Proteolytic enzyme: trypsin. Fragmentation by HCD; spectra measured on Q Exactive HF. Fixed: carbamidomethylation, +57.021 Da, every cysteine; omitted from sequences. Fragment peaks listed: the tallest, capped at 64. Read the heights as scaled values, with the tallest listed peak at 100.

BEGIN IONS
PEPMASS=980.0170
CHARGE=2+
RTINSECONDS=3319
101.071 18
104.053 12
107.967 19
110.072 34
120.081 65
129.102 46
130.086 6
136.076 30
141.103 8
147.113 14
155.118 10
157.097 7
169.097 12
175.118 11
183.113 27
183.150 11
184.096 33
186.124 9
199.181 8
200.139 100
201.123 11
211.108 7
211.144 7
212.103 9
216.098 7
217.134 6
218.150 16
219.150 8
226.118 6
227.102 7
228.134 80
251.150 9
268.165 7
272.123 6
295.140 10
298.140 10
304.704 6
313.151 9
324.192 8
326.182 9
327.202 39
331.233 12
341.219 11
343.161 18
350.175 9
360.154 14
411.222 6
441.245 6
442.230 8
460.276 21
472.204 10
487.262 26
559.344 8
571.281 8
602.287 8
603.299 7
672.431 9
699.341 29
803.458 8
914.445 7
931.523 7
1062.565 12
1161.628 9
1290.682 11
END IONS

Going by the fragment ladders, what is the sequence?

The neutral mass is 1958.019 Da for the 2+ precursor at m/z 980.0170.

y series, reading in from the C-terminus, initial value water plus a proton (19.018):
y1 147.113: +128.095 = K
y2 218.150: +71.037 = A
y3 331.233: +113.083 = L/I
y4 460.276: +129.043 = E
y5 559.344: +99.068 = V
y6 672.431: +113.087 = L/I
y8 931.523: +259.092 = a mass that would fit C(+57.02) + V, or M + Q
y9 1062.565: +131.042 = M
y10 1161.628: +99.063 = V
y11 1290.682: +129.054 = E
Whole peptide (MH+) minus the last y ion: 668.34 = a stretch of undetermined residues

b-ion ladder, read starting at the N-terminus, from a single proton (1.007):
b2 228.134: +227.127 = a mass that would fit A + R, or L/I + N, or Q + V
b3 327.202: +99.068 = V
b4 441.245: +114.043 = N

b 441.245 plus y 1290.682 differs from the neutral mass plus two protons by 228.11 = a mass that would fit D + L/I, or E + V, or M + P

Putting the steps together: (227.127 Da)VN(228.11 Da)EVM(259.092 Da)LVELAK. This is not a full sequence. Leu and Ile weigh the same, so both are written L.

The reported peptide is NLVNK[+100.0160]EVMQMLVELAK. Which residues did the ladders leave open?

227.127 Da is NL, whose residues add up to 227.127.
228.11 Da is K[+100.0160], whose residues add up to 228.111.
259.092 Da is QM, whose residues add up to 259.099.
Calculated mass 1958.022 Da; observed 1958.019 Da.

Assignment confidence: very high, 99%
Identified fragments: y1 (147.113) | y2 (218.150) | y3 (331.233) | y4 (460.276) | y5 (559.344) | y6 (672.431) | y8 (931.523) | y9 (1062.565) | y10 (1161.628) | y11 (1290.682) | b2 (228.134) | b3 (327.202) | b4 (441.245) | y1-H2O (129.102) | y1-NH3 (130.086) | y2-NH3 (201.123) | b2-NH3 (211.108) | a2 (200.139) | int. VNK[+100.0160] (442.230) | int. NK[+100.0160]E (472.204) | imm Q (101.071) | imm M (104.053)